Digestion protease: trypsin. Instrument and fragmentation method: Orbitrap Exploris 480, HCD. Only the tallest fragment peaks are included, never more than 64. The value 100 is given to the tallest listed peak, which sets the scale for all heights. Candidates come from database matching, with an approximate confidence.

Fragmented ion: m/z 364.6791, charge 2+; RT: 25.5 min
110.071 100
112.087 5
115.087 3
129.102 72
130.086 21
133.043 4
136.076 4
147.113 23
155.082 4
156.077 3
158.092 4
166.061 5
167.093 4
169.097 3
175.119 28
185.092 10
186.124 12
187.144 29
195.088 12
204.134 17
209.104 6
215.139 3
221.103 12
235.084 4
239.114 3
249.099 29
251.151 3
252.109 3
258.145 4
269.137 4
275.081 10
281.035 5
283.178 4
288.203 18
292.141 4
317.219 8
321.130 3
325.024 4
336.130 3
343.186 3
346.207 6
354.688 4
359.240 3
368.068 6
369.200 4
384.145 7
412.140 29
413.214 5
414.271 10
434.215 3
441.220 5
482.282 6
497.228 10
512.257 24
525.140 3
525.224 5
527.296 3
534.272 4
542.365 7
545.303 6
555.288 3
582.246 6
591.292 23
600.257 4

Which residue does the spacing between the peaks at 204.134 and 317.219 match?
A gap of 113.085 fits leucine or isoleucine (L/I), residue mass 113.084.

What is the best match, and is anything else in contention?
1) HGGC[Carbamidomethyl]LGK [99%]

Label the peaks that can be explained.
H immonium	110.071
y1-H2O	129.102
y1-NH3	130.086
C(cam) immonium	133.043
y1	147.113
a2	167.093
y2-H2O	186.124
b2	195.088
y2	204.134
b3	252.109
internal-GGC[Carbamidomethyl]	275.081
y3	317.219
a4	384.145
b4	412.140
a5	497.228
b5	525.224
y5	534.272
b6	582.246
y6	591.292